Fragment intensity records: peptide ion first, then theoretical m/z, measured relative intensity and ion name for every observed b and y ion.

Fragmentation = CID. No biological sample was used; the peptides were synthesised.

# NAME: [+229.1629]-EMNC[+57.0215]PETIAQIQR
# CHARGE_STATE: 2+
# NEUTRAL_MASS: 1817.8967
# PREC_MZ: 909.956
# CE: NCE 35
Mass         int          ion
--------------------------------------
303.1775     30           y2
359.2128     270          b1
416.2616     50           y3
490.2533     180          b2
528.2958     30           y9 2+
544.3202     70           y4
604.2962     310          b3
615.3573     240          y5
728.4413     110          y6
764.3268     619          b4
829.4890     400          y7
861.3796     30           b5
958.5316     40           y8
990.4222     310          b6
1055.5844    999          y9
1091.4698    240          b7
1204.5540    210          b8
1215.6150    320          y10
1275.5911    180          b9
1329.6580    300          y11
1403.6497    160          b10
1460.6985    300          y12
1516.7338    90           b11
1644.7922    130          b12
$$$$

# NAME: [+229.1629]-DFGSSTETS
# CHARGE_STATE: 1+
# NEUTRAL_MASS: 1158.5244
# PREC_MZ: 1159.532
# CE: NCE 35
Mass         int          ion
--------------------------------------
345.1971     170          b1
492.2656     160          b2
549.2870     150          b3
636.3190     200          b4
723.3511     200          b5
815.3417     130          y8
824.3987     230          b6
953.4413     999          b7
1054.4890    679          b8
$$$$

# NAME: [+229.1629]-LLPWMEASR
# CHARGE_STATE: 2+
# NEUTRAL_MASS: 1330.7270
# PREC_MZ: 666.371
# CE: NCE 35
Mass         int          ion
--------------------------------------
231.6190     10           y4 2+
333.1881     140          y3
343.2543     490          b1
438.7053     20           y7 2+
456.3383     529          b2
462.2307     20           y4
553.3911     30           b3
593.2712     40           y5
739.4704     190          b4
779.3505     50           y6
870.5109     100          b5
876.4033     999          y7
989.4873     380          y8
999.5535     280          b6
1070.5906    80           b7
1157.6227    70           b8
$$$$

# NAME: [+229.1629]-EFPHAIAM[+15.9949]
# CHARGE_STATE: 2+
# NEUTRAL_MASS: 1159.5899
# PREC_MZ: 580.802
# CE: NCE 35
Mass         int          ion
--------------------------------------
166.0532     10           y1
237.0903     110          y2
350.1744     50           y3
359.2128     20           b1
370.7001     370          b4 2+
406.2186     999          b5 2+
421.2115     50           y4
462.7607     769          b6 2+
498.2792     939          b7 2+
506.2812     80           b2
558.2704     30           y5
603.3340     30           b3
655.3232     30           y6
740.3929     180          b4
811.4300     180          b5
924.5141     200          b6
995.5512     30           b7
$$$$

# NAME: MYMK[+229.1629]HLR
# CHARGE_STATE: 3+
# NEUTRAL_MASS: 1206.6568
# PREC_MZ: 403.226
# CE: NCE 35
Mass         int          ion
--------------------------------------
175.1190     40           y1
288.2030     50           y2
295.1111     90           b2
391.7635     210          y4 2+
392.2084     150          b4 2+
425.2619     140          y3
426.1516     50           b3
457.2838     999          y5 2+
460.7378     40           b5 2+
517.2798     70           b6 2+
538.8154     859          y6 2+
$$$$

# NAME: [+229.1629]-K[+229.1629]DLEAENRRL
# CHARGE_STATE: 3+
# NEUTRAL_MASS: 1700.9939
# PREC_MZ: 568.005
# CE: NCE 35
Mass         int          ion
--------------------------------------
279.6772     130          y4 2+
288.2030     19           y2
351.7312     259          b2 2+
379.7170     259          y6 2+
408.2732     37           b3 2+
444.3041     148          y3
472.7945     92           b4 2+
500.7803     999          y8 2+
508.3130     37           b5 2+
558.3470     148          y4
572.8344     37           b6 2+
587.4281     19           b1
629.8558     37           b7 2+
687.3896     19           y5
702.4550     425          b2
707.9064     130          b8 2+
758.4268     19           y6
944.5817     74           b4
1000.5534    19           y8
1144.6614    37           b6
$$$$

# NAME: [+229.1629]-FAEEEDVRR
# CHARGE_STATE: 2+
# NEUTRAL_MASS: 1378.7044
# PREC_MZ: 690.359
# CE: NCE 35
Mass         int          ion
--------------------------------------
377.2386     70           b1
430.2885     370          y3
448.2757     60           b2
545.3154     180          y4
577.3184     250          b3
603.3036     290          b8 2+
674.3580     70           y5
706.3609     200          b4
803.4006     90           y6
835.4035     270          b5
932.4432     40           y7
950.4305     999          b6
1003.4803    40           y8
1049.4989    70           b7
1205.6000    819          b8
$$$$

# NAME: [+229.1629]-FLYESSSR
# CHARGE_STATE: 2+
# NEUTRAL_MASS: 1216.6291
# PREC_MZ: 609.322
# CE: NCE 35
Mass         int          ion
--------------------------------------
175.1190     40           y1
262.1510     40           y2
349.1830     150          y3
377.2386     380          b1
436.2150     899          y4
490.3227     370          b2
565.2576     170          y5
653.3860     340          b3
728.3210     350          y6
782.4286     999          b4
841.4050     569          y7
869.4606     260          b5
956.4927     180          b6
1043.5247    160          b7
$$$$